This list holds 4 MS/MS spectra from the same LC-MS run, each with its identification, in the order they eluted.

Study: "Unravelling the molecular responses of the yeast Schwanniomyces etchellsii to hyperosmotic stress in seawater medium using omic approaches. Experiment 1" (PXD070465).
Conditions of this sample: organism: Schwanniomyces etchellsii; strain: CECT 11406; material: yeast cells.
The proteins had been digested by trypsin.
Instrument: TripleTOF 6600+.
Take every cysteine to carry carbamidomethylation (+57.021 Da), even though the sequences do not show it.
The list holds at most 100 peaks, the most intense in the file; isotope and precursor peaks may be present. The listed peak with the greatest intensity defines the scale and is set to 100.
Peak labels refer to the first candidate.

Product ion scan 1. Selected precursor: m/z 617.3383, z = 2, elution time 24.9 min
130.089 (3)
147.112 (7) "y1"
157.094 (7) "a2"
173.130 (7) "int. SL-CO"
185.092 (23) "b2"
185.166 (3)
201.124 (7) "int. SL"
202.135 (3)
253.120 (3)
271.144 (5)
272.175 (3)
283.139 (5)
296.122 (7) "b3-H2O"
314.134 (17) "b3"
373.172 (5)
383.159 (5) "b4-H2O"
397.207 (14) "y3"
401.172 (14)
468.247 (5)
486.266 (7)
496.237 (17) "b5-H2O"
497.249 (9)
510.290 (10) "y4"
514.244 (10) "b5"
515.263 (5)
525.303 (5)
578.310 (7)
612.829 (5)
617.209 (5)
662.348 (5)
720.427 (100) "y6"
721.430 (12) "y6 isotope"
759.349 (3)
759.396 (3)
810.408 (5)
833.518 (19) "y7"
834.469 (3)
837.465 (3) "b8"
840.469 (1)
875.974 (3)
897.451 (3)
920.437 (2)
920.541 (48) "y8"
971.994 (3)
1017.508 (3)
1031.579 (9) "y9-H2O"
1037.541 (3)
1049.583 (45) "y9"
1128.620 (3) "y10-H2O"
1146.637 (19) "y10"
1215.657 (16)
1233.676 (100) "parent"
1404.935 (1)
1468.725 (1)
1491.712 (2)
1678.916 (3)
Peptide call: SPESLPLLSYK
Reliability: firm, 99%
Next best: none in contention
Modified residues: none
Share of listed intensity explained: 75%

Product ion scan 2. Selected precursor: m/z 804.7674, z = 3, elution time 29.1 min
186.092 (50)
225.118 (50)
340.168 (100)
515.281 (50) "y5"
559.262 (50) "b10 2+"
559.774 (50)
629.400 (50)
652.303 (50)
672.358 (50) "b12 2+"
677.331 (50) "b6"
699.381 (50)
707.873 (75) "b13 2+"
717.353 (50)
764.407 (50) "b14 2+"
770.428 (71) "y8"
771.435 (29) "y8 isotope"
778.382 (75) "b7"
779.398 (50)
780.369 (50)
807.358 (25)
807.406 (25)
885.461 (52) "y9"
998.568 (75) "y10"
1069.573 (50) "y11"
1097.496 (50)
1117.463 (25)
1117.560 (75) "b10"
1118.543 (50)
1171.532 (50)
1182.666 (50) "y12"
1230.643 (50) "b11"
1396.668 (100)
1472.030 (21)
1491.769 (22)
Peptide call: RTNTGFTPNQIIALDAAIPEAAK
Reliability: good, 90%
Next best: none in contention
Modified residues: none
Share of listed intensity explained: 48%

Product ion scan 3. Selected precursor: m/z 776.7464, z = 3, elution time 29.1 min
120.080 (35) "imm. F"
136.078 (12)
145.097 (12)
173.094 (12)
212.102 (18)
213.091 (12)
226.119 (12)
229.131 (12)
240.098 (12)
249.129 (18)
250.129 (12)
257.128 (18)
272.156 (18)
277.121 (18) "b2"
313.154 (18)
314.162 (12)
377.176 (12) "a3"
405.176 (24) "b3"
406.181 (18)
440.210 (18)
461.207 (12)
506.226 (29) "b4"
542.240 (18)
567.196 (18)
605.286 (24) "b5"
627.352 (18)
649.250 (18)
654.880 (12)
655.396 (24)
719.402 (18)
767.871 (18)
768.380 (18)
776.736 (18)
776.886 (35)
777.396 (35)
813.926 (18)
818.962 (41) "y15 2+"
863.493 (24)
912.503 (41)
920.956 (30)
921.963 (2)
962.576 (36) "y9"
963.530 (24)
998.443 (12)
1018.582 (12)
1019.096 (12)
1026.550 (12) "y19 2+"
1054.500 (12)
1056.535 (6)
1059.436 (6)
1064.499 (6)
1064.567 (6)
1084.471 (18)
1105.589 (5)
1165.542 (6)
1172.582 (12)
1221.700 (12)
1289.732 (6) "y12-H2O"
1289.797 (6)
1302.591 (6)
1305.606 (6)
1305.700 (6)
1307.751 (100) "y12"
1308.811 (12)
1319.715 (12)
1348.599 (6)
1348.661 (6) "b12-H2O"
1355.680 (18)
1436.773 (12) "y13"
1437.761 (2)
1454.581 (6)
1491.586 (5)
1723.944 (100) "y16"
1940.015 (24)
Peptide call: FEQTVSSIEPTFGHINLPLAK
Reliability: good, 90%
Next best: none in contention
Modified residues: none
Share of listed intensity explained: 35%

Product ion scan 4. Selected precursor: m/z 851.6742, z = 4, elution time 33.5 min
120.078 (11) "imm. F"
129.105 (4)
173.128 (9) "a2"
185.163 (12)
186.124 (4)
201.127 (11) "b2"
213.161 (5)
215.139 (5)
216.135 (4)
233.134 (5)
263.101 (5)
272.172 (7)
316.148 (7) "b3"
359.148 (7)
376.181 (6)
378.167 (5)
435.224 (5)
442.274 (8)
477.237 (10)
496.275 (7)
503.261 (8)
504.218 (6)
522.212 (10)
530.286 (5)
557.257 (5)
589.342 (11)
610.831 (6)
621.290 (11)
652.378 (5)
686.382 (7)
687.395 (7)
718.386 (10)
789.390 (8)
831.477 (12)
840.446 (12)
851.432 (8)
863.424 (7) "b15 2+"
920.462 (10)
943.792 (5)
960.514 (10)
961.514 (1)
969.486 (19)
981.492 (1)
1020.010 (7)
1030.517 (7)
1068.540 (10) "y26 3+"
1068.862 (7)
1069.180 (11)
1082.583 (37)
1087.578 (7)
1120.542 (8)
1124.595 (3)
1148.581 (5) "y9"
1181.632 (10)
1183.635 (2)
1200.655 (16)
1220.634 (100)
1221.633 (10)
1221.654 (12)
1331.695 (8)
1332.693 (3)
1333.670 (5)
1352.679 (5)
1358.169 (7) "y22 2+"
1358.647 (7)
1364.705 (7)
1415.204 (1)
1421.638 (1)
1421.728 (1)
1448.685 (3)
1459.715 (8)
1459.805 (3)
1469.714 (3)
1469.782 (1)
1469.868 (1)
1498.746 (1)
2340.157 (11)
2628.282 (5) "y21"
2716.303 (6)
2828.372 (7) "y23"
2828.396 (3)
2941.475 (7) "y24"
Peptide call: VTDFLLSSFQDNKTECLEKLEEFQNQIK
Reliability: good, 90%
Next best: none in contention
Modified residues: only the fixed ones
Share of listed intensity explained: 13%